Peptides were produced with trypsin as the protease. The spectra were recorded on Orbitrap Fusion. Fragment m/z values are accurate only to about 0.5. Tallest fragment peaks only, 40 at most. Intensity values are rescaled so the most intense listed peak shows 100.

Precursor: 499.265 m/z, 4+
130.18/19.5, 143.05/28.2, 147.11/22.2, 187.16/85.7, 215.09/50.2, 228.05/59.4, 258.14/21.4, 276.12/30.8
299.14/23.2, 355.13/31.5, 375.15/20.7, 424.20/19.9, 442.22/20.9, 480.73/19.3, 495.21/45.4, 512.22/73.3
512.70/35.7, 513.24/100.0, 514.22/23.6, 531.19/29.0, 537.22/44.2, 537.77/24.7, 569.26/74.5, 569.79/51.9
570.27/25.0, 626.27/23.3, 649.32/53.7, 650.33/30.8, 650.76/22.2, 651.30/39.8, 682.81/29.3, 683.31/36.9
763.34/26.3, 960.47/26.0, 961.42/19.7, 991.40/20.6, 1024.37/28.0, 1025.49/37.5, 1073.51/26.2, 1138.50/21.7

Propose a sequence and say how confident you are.
- TLASSAVGGILDM[+15.9949]IHHVEK: secure, 99%

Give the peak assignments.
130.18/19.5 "none", 143.05/28.2 "none", 147.11/22.2 "y1", 187.16/85.7 "a2", 215.09/50.2 "b2", 228.05/59.4 "none", 258.14/21.4 "a3 or y2-H2O", 276.12/30.8 "y2"
299.14/23.2 "none", 355.13/31.5 "b4-H2O", 375.15/20.7 "y3", 424.20/19.9 "none", 442.22/20.9 "b5-H2O", 480.73/19.3 "none", 495.21/45.4 "none", 512.22/73.3 "y4"
512.70/35.7 "y8(2+) or y14(3+)", 513.24/100.0 "none", 514.22/23.6 "none", 531.19/29.0 "b6", 537.22/44.2 "none", 537.77/24.7 "none", 569.26/74.5 "y9(2+)", 569.79/51.9 "none"
570.27/25.0 "none", 626.27/23.3 "none", 649.32/53.7 "y5", 650.33/30.8 "none", 650.76/22.2 "none", 651.30/39.8 "none", 682.81/29.3 "none", 683.31/36.9 "y12(2+)"
763.34/26.3 "none", 960.47/26.0 "none", 961.42/19.7 "none", 991.40/20.6 "none", 1024.37/28.0 "y8", 1025.49/37.5 "none", 1073.51/26.2 "none", 1138.50/21.7 "none"

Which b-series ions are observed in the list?
b2 and b6.

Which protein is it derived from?
Enoyl-[acyl-carrier-protein] reductase [NADH] (fabI, Q93DR0), residues 196 to 214.